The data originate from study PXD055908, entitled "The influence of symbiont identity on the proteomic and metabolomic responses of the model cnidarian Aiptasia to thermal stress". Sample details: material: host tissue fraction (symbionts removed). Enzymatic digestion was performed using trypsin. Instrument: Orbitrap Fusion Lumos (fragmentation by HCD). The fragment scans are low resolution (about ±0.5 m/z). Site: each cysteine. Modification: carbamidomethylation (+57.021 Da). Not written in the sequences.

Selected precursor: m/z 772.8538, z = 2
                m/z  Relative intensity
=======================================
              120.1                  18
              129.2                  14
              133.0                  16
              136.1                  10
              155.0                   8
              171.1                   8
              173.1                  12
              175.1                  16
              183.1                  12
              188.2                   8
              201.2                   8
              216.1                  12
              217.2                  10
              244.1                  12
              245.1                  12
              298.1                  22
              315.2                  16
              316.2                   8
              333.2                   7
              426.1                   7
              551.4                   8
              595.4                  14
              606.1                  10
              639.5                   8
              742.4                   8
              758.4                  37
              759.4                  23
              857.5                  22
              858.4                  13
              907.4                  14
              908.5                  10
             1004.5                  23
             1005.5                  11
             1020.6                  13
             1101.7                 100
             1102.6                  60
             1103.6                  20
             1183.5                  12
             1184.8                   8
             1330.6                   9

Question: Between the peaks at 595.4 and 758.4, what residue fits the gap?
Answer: Gap 163.0: tyrosine (Y), residue mass 163.1.

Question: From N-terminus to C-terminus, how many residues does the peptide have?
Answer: Number of residues: 12.

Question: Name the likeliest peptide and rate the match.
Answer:
1. EADQPFVYYQER: 99%

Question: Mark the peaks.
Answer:
  175.1 y_1
  595.4 y_4
  758.4 y_5
  857.5 y_6
  1004.5 y_7
  1101.7 y_8
  551.4 y_8++
  201.2 b_2
  316.2 b_3
  183.1 b_2-H2O
  298.1 b_3-H2O
  426.1 b_4-H2O
  173.1 a_2
  120.1 imm. F
  136.1 imm. Y
  759.4 y_5 iso1
  858.4 y_6 iso1
  1005.5 y_7 iso1
  1102.6 y_8 iso1